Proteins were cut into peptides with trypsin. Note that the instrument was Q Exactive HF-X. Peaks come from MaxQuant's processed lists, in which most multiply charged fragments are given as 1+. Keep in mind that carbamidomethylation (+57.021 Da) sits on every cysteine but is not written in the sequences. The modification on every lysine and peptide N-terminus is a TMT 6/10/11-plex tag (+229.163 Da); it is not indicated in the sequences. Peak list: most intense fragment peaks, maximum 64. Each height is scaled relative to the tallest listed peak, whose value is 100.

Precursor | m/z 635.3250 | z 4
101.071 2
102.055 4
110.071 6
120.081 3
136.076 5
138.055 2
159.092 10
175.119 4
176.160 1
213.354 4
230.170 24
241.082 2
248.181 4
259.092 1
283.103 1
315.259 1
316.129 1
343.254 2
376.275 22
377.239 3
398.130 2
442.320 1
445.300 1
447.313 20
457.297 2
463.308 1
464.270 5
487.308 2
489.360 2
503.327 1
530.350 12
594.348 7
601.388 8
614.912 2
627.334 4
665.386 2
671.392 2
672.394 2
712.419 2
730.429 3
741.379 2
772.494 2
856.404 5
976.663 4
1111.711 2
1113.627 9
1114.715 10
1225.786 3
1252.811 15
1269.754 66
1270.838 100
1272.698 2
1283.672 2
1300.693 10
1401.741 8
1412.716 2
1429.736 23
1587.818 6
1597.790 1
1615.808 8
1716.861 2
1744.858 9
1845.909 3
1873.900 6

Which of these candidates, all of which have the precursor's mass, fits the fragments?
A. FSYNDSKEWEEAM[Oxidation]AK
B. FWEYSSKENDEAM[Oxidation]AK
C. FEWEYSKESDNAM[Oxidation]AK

A, that is, FSYNDSKEWEEAM[Oxidation]AK.

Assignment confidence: secure
Labelled peaks:
  102.055 immonium E
  120.081 immonium F
  136.076 immonium Y
  159.092 immonium W
  230.170 tag ion
  376.275 y1
  377.239 b1
  447.313 y2
  464.270 b2
  530.350 y3-CH4SO
  594.348 y3
  601.388 y4-CH4SO
  627.334 b3
  665.386 y4
  730.429 y5-CH4SO
  741.379 b4
  856.404 b5
  1272.698 a7
  1283.672 b7-NH3
  1300.693 b7
  1401.741 a8
  1412.716 b8-NH3
  1429.736 b8
  1587.818 a9
  1615.808 b9
  1716.861 a10
  1744.858 b10
  1845.909 a11
  1873.900 b11